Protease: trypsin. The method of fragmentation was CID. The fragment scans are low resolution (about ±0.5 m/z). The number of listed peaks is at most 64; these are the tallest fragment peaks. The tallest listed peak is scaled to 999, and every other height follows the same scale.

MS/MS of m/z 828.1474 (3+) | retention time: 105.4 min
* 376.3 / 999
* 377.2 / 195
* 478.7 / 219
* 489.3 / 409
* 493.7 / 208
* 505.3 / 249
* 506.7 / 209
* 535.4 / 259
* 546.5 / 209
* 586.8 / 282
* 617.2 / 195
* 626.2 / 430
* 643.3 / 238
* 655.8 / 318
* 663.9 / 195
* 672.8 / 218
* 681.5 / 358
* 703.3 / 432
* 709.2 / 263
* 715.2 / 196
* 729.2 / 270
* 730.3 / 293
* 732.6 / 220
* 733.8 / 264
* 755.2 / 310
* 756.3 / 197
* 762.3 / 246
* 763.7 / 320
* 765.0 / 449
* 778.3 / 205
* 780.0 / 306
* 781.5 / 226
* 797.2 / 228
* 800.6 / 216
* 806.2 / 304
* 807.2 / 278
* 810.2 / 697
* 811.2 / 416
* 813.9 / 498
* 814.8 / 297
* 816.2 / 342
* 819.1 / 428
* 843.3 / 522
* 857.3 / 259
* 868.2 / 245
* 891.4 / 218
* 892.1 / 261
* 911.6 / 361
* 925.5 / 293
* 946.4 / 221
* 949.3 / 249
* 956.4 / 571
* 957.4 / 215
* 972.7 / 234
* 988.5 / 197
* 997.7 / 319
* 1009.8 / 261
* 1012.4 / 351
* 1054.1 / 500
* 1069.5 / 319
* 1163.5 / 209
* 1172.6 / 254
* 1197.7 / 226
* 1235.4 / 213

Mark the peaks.
376.3 -> y1 +K(+229.16), 489.3 -> y2 +L, 626.2 -> y3 +H, 755.2 -> y4 +E, 925.5 -> y6 +GL, 1012.4 -> y7 +S, 506.7 -> y7^2+, 1172.6 -> y8 +C(+57.02), 586.8 -> y8^2+, 643.3 -> y9^2+ +L, 763.7 -> y11^2+ +LQ, 709.2 -> y16^3+, 617.2 -> b3 +(+229.16)-QVC(+57.02), 730.3 -> b4 +L, 843.3 -> b5 +L, 956.4 -> b6 +L, 1069.5 -> b7 +L, 1197.7 -> b8 +Q, 655.8 -> b9^2+ +L, 997.7 -> b15^2+, 1054.1 -> b16^2+ +L, 988.5 -> b15-H2O^2+, 377.2 -> y1 isotope, 756.3 -> y4 isotope, 957.4 -> b6 isotope

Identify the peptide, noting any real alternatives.
- (+229.16)-QVC(+57.02)LLLLQLC(+57.02)SGLEHLK(+229.16): firm

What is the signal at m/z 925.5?
m/z 925.5, ion y6, the last 6 residues (GLEHLK), charge 1+.

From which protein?
Inactive tyrosine-protein kinase PEAK1 (PEAK1, Q9H792), residues 1492 to 1508.